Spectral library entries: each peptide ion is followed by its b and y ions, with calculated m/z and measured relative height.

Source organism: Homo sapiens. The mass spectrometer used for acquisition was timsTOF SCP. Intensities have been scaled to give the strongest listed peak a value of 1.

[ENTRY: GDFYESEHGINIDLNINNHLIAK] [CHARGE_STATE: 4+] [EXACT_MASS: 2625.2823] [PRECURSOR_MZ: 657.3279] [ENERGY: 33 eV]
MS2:
922.5469=1.00 y8
695.4199=0.82 y6
483.1874=0.80 b4
518.7985=0.80 y9^2
483.1854=0.73 b8^2
809.4628=0.68 y7

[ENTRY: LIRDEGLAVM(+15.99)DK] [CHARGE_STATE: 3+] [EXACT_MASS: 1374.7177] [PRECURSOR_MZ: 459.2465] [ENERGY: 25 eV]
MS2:
409.1751=1.00 y3
627.3461=0.65 b5
579.2807=0.62 y5
508.2436=0.59 y4
575.2820=0.55 y10^2
290.1440=0.48 y5^2
684.3675=0.45 b6
749.3862=0.35 y7
498.3035=0.33 b4
868.4887=0.31 b8
797.4516=0.15 b7
692.3647=0.05 y6

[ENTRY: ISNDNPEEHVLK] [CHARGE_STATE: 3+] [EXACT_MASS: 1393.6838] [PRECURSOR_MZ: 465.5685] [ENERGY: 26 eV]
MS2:
851.4622=1.00 y7
483.2562=0.77 y8^2
641.2889=0.71 b6
430.1932=0.62 b4
540.7697=0.58 y9^2
496.3242=0.57 y4
754.4094=0.56 y6
624.7964=0.55 b11^2
260.1969=0.54 y2
597.7911=0.53 y10^2
426.2347=0.50 y7^2
641.3071=0.49 y11^2
359.2653=0.40 y3
965.5051=0.38 y8
625.3668=0.31 y5
1135.5015=0.29 b10
544.2361=0.25 b5
1080.5320=0.22 y9